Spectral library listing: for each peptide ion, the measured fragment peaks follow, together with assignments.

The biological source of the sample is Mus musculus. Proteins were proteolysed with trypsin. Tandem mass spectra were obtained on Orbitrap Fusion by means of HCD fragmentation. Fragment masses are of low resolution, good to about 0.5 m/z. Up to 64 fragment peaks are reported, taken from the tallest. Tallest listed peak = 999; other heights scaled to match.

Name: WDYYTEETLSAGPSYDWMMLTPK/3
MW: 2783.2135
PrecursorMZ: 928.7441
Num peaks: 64
129.1 242 y1-18
130.1 258 y1-17
136.1 522 immonium Y
159.1 607 immonium W
183.1 185
185.2 303
201.2 205
216.1 180
244.2 918 y2
245.1 180
284.2 204
301.2 205
302.2 355 b2
345.2 999 y3
346.2 249
403.2 210
463.3 201
465.2 332 b3
484.3 180
589.4 346 y5
592.2 182
672.6 196
685.2 998 y11(2+)
686.1 381
689.1 199
704.4 195 y12-18(2+)
713.5 477 y12(2+)
714.3 179
720.4 307 y6
796.4 236
824.4 201
830.5 190
840.3 212 b6-18
858.2 175 b6
870.0 190
906.4 308 y7
907.5 332
921.5 390
987.4 321 b7
1021.5 471 y8
1022.5 380 y8+i
1070.4 364 b8-18
1071.3 336
1083.8 430
1088.5 364 b8
1121.4 251
1140.7 318
1183.4 258
1184.5 448 y9
1185.6 320 y9+i
1186.6 215
1201.7 193
1206.8 302
1207.7 255
1227.0 205
1246.0 200
1271.6 318 y10
1368.6 520 y11
1369.6 627
1370.6 391
1425.6 551 y12
1426.7 578 y12+i
1427.6 188
1428.8 203
Estimated probability: 0.99